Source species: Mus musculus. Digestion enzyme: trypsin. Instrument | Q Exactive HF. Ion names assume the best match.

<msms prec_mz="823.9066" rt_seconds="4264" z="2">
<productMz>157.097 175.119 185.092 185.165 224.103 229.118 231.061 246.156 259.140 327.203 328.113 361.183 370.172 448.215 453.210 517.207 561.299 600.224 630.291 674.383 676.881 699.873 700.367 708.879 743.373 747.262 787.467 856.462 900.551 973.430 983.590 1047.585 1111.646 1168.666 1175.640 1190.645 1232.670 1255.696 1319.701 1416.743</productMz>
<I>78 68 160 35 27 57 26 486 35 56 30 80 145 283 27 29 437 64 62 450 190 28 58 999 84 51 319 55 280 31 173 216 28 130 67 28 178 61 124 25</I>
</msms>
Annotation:
* 175.119 = y1
* 246.156 = y2
* 361.183 = y3
* 448.215 = y4
* 561.299 = y5
* 674.383 = y6
* 787.467 = y7
* 900.551 = y8
* 1047.585 = y9
* 1175.640 = y10
* 1232.670 = y11
* 1319.701 = y12
* 1416.743 = y13
* 708.879 = y13++
* 231.061 = b2
* 328.113 = b3
* 600.224 = b6
* 747.262 = b7
* 973.430 = b9
* 983.590 = y9-CH4SO
* 1111.646 = y10-CH4SO
* 1168.666 = y11-CH4SO
* 1255.696 = y12-CH4SO
* 676.881 = y13-CH4SO++
* 699.873 = y13-H2O++
* 700.367 = y13-NH3++
* 157.097 = int(PS-CO)
* 185.092 = int(PS)
* 370.172 = int(PSGQ)
* 517.207 = int(PSGQM(ox))
* 630.291 = int(PSGQM(ox)L)
Candidates:
- DDPSGQM(ox)LLLLSDAR - almost certain
Molecular formula: C68H115N19O26S
Precursor mass error: +0.3 ppm
Intensity explained: 93%
Cleavages seen: 13 of 14
Precursor neutral mass: 1645.799 Da